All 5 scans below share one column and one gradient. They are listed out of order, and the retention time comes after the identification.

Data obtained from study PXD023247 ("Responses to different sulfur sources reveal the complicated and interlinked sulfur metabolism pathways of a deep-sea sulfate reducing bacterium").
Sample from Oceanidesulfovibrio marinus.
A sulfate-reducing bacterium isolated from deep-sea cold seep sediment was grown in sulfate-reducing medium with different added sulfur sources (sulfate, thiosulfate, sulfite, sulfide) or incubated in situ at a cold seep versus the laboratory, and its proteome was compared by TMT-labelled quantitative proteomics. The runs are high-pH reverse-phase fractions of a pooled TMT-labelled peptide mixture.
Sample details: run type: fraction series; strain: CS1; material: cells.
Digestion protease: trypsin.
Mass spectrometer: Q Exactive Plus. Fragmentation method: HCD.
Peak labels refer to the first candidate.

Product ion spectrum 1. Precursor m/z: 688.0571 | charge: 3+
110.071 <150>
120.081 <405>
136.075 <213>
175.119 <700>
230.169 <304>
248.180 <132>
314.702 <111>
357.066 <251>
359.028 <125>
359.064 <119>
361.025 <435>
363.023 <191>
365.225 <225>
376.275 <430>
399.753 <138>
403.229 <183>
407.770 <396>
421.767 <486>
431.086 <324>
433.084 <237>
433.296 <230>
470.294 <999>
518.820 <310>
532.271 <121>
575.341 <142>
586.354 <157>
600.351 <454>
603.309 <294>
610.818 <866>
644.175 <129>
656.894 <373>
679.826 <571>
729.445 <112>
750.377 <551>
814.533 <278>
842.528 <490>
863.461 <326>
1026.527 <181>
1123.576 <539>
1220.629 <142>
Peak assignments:
y1 +R	175.12
y3 +ID	403.23
y4 +E	532.27
y5 +A	603.31
y6 +F	750.38
y7 +L	863.46
y8 +Y	1026.53
y9 +P	1123.58
y10 +P	1220.63
y10++	610.82
b3++ +[+229.1629]-RIE	314.70
b4 +T	729.45
b4++	365.23
b5 +L	842.53
b5++	421.77
b6++ +P	470.29
b7++ +P	518.82
b8++ +Y	600.35
b9++ +L	656.89
a5	814.53
immonium F	120.08
immonium Y	136.08
cleaved tag	230.17
ID: [+229.1629]-RIETLPPYLFAEIDR, 0.99
Eluted at 50.2 min

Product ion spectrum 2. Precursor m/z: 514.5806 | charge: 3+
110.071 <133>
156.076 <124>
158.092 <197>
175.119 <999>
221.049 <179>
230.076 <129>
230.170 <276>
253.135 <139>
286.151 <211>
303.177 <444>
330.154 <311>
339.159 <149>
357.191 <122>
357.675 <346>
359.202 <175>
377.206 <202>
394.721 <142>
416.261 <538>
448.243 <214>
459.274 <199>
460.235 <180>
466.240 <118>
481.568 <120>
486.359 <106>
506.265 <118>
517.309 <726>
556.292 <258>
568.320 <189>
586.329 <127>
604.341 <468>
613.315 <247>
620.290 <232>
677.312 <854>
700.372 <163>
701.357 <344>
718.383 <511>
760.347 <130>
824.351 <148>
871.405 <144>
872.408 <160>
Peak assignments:
y1 +R	175.12
y2 +Q	303.18
y3 +I	416.26
y4 +T	517.31
y5 +S	604.34
y6 +N	718.38
b1 +[+229.1629]-M[+15.9949]	377.21
b2 +A	448.24
b4 +GD	620.29
b5 +G	677.31
b6 +M[+15.9949]	824.35
y1-NH3	158.09
y2-NH3	286.15
y5-H2O	586.33
y6-H2O	700.37
y6-NH3	701.36
b4-CH4SO	556.29
b5-CH4SO	613.32
b6-CH4SO	760.35
internal GDG	230.08
cleaved tag	230.17
ID: [+229.1629]-M[+15.9949]AGDGM[+15.9949]NSTIQR, 0.99
Eluted at 8.5 min

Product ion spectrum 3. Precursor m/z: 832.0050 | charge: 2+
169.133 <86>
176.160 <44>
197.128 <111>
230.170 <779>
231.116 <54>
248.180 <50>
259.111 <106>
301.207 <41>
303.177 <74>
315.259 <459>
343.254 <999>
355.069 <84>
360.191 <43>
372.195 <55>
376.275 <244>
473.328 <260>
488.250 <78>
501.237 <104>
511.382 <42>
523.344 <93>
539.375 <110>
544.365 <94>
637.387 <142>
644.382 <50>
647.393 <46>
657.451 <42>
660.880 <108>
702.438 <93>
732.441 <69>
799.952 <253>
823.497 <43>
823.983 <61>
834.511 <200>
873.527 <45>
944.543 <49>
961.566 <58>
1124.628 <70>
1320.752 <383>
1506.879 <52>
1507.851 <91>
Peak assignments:
y1 +K[+229.1629]	376.28
y2 +F	523.34
y3 +N	637.39
y6 +QPV	961.57
y7 +Y	1124.63
y9 +PV	1320.75
y9++	660.88
b1 +[+229.1629]-L	343.25
b3 +PV	539.38
b4 +Y	702.44
y6-NH3	944.54
a1	315.26
a3	511.38
precursor-NH3++	823.50
internal PV-CO	169.13
internal PV	197.13
internal PVY	360.19
internal PVYQ	488.25
cleaved tag	230.17
ID: [+229.1629]-LPVYQPVNFK[+229.1629], 0.99
Eluted at 47.3 min

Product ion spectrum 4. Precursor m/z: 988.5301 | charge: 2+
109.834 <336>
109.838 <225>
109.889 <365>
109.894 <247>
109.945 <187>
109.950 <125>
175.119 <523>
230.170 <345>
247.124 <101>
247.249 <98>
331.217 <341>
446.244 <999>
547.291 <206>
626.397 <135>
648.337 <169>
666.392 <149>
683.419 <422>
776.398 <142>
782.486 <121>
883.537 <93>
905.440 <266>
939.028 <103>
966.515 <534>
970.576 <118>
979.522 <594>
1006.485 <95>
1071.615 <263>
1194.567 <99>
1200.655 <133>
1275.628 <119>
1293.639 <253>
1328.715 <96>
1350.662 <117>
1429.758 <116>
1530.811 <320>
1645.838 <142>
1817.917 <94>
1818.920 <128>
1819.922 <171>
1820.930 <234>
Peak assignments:
y1 +R	175.12
y5	626.40
y6 +G	683.42
y7 +V	782.49
y8 +T	883.54
y10 +TS	1071.62
y11 +E	1200.66
y12 +Q	1328.72
y13 +T	1429.76
y14 +T	1530.81
y15 +D	1645.84
b1 +[+229.1629]-T	331.22
b2 +D	446.24
b3 +T	547.29
b4 +T	648.34
b5 +Q	776.40
b6 +E	905.44
b7 +T	1006.49
b9 +ST	1194.57
b10 +V	1293.64
b11 +G	1350.66
y6-NH3	666.39
b10-H2O	1275.63
precursor-H2O++	979.52
cleaved tag	230.17
ID: [+229.1629]-TDTTQETSTVGPLQIR, 0.99
Eluted at 31.4 min

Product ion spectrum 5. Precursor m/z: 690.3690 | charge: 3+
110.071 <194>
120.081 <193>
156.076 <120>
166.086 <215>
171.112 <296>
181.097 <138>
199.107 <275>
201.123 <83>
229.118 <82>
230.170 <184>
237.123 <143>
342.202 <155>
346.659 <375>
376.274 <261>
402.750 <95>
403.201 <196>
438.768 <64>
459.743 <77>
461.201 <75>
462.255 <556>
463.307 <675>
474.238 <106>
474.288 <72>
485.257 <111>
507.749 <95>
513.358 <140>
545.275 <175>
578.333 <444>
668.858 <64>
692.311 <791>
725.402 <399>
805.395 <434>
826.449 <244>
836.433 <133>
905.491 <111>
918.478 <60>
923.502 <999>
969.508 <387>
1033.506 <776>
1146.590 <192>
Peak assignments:
y1 +K[+229.1629]	376.27
y2 +S	463.31
y3 +D	578.33
y4 +F	725.40
y5 +T	826.45
y6 +P	923.50
y6++	462.26
b2 +[+229.1629]-ED	474.24
b3 +A	545.28
b4 +M[+15.9949]	692.31
b5 +I	805.40
b6 +L	918.48
b7 +D	1033.51
b8 +I	1146.59
y6-H2O	905.49
b7-CH4SO	969.51
internal PT-CO	171.11
internal PT-H2O	181.10
internal PT	199.11
internal LD-CO	201.12
internal LD	229.12
internal ILD	342.20
internal PTFD	461.20
immonium F	120.08
cleaved tag	230.17
ID: [+229.1629]-EDAM[+15.9949]ILDIPTFDSK[+229.1629], 0.99
Eluted at 50.0 min